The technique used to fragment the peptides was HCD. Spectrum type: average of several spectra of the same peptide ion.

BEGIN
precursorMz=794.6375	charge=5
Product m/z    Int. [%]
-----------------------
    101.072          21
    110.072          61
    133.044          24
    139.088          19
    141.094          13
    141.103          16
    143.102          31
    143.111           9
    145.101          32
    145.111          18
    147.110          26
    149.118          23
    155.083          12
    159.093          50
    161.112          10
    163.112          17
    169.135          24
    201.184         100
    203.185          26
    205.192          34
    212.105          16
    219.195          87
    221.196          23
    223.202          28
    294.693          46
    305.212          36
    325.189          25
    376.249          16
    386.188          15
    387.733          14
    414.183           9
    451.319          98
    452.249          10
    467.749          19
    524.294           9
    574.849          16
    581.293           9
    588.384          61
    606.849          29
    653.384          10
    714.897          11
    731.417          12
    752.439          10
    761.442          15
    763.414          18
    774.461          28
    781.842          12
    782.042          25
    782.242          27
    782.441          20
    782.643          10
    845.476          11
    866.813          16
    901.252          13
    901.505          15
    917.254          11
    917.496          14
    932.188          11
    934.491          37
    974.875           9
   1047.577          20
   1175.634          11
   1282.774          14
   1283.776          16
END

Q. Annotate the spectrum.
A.
101.07 → immonium Q
110.07 → immonium H
133.04 → immonium C(cam)
159.09 → immonium W
294.69 → y2++
305.21 → tag ion
325.19 → internal-PNL
387.73 → y3++
414.18 → internal-VC(cam)GP
451.32 → y1
452.25 → b1
467.75 → y4++
524.29 → y5++
581.29 → b2
588.38 → y2
606.85 → b6++
653.38 → b10+++
714.90 → y9++
761.44 → b13+++
763.41 → b9++
774.46 → y3
781.84 → parent-CH4SO^5
782.04 → parent-CH4SO^5 M+1
782.24 → parent-CH4SO^5 M+2
782.44 → parent-CH4SO^5 M+3
866.81 → b16+++
932.19 → b18+++
934.49 → y4
974.88 → b19+++
1047.58 → y5
1175.63 → y6

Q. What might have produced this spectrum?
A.
1. (itraq8)-M(ox)EAAGK(itraq8)PTN(deam)K(itraq8)PNLVC(cam)GPVQIC(cam)WHK(itraq8) (0.85)
2. (itraq8)-M(ox)EAAGK(itraq8)PTNK(itraq8)PN(deam)LVC(cam)GPVQIC(cam)WHK(itraq8) (0.15)

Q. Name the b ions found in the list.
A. b1, b2, b6, b9, b10, b13, b16, b18 and b19.

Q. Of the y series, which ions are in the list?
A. y1, y2, y3, y4, y5, y6 and y9.

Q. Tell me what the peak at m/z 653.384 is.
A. It is b10+++ at m/z 653.384: the first 10 residues (MEAAGKPTNK), charge 3+.